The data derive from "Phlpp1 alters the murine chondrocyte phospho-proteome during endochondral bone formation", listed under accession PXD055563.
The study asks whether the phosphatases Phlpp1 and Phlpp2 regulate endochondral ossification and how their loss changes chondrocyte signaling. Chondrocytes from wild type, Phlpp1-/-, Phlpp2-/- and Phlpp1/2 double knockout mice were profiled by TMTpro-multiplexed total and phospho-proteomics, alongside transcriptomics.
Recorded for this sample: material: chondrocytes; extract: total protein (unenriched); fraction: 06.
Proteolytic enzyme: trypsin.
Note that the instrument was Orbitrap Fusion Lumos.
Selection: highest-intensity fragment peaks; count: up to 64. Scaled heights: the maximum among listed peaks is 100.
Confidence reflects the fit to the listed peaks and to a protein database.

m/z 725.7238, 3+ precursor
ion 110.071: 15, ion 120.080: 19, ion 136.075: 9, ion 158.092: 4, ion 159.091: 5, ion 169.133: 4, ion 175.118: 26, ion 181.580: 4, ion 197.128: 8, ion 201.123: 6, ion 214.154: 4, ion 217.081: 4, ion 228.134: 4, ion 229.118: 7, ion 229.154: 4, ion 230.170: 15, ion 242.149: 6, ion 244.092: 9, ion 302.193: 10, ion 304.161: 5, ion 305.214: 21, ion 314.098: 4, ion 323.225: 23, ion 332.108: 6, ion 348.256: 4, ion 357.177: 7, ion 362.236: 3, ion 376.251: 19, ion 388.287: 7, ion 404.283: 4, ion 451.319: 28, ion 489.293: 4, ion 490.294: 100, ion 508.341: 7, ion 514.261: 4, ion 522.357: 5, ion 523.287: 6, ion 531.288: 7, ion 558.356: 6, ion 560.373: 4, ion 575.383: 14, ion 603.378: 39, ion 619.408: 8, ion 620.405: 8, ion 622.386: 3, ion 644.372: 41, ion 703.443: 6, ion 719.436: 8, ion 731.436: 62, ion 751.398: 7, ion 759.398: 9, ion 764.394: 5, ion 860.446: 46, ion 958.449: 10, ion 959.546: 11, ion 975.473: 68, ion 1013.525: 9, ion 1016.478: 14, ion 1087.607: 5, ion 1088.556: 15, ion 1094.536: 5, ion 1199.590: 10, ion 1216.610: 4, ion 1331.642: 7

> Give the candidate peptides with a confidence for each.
{"[TMTpro]-ANLQIDQIN[Deamidated]TDLNLER": "99%"}

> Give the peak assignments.
y1-17 158.092, y1 175.118, int(ID-28) 201.123, int(LQ-28) 214.154, int(N[Deamidated]T) 217.081, int(NL) 228.134, int(ID) 229.118, int(LQ) 242.149, int(DQ) 244.092, y2 304.161, intact tag 305.214, int(N[Deamidated]TD-18) 314.098, int(N[Deamidated]TD) 332.108, a1 348.256, int(QID) 357.177, b1 376.251, b2 490.294, y4-17 514.261, y4 531.288, a3 575.383, b3 603.378, y5 644.372, a4 703.443, b4 731.436, y6 759.398, y7 860.446, y8-17 958.449, b6 959.546, y8 975.473, b7 1087.607, y9 1088.556, y10-17 1199.590, y10 1216.610, y11 1331.642

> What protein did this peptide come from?
Myosin-9 (Myh9, Q8VDD5), residues 1755 to 1770.

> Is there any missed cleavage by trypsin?
Zero.